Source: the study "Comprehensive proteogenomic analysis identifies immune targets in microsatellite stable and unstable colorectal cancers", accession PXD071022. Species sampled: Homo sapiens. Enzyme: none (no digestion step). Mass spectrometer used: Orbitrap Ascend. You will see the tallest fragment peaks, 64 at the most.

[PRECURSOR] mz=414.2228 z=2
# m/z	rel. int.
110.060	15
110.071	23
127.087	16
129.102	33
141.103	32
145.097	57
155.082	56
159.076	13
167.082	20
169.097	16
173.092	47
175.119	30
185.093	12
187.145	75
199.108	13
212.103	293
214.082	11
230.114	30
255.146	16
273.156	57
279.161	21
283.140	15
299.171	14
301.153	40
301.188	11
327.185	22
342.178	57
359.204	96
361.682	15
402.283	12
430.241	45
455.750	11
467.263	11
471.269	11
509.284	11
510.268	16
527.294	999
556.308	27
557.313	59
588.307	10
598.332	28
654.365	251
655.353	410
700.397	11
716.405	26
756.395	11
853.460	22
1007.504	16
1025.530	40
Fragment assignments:
y1: 175.119
y3: 359.204
y4: 430.241
y5: 527.294
y6: 598.332
y7: 655.353
y8: 756.395
b2: 173.092
b3: 230.114
b4: 301.153
y3-17: 342.178
y5-18: 509.284
y5-17: 510.268
y5-18^2+: 255.146
b2-18: 155.082
b3-18: 212.103
b4-18: 283.140
a2: 145.097
a4: 273.156
internal AP-28: 141.103
internal TG: 159.076
internal PS-18: 167.082
internal AP: 169.097
internal PS: 185.093
Top hit: ATGAPAPSR (prob. 99%)
Calculated monoisotopic mass: 826.4297 Da
Backbone bonds with an ion: 7 of 8
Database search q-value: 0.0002
Observed mass: 826.431 Da